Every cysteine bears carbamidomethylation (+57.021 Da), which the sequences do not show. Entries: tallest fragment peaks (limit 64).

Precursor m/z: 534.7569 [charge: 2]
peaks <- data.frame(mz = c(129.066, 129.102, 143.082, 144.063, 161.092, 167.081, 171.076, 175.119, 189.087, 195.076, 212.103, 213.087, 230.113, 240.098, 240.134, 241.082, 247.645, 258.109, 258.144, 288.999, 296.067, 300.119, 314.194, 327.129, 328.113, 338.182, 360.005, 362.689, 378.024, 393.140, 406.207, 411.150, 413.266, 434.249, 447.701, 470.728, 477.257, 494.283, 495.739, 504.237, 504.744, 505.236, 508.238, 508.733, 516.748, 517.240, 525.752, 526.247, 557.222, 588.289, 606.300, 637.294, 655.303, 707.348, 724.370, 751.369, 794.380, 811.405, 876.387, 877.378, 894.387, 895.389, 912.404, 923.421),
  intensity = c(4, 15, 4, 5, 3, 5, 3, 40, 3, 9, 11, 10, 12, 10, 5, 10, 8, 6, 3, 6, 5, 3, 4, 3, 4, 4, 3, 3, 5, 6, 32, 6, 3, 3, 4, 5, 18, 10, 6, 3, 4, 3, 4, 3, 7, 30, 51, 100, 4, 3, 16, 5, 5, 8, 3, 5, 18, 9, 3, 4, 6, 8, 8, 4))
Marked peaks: int ST-CO (161.092); int ST-H2O (171.076); y1+ (175.119); int ST (189.087); a2+ (230.113); b2-H2O+ (240.098); b2-NH3+ (241.082); b2+ (258.109); y2-NH3+ (314.194); b3-H2O+ (327.129); b3-NH3+ (328.113); y5++ (362.689); y6++ (406.207); b7++ (447.701); y7++ (470.728); y3-NH3+ (477.257); y3+ (494.283); parent-H2O++ (525.752); parent-NH3++ (526.247); b5-H2O+ (557.222); y4-NH3+ (606.300); y5-NH3+ (707.348); y5+ (724.370); y6-NH3+ (794.380); y6+ (811.405); b7-H2O+ (876.387); b7+ (894.387); y7-NH3+ (923.421)
Shortlist:
- QESTEYRR, probability 0.99
Mods: none; Error: -0.3 ppm; Bond coverage: 5 of 7; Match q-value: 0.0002; Source protein: Vimentin (VIM, P08670); Residues: 314-321; Species: Homo sapiens; Neutral mass: 1067.499 Da; Residues whose order the peaks leave open: T4-E5, Y6-R7

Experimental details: Sampled organism(s): Homo sapiens. The peptides come from proteins digested with trypsin. The fragmentation method was HCD, and the measurements were made on Q Exactive.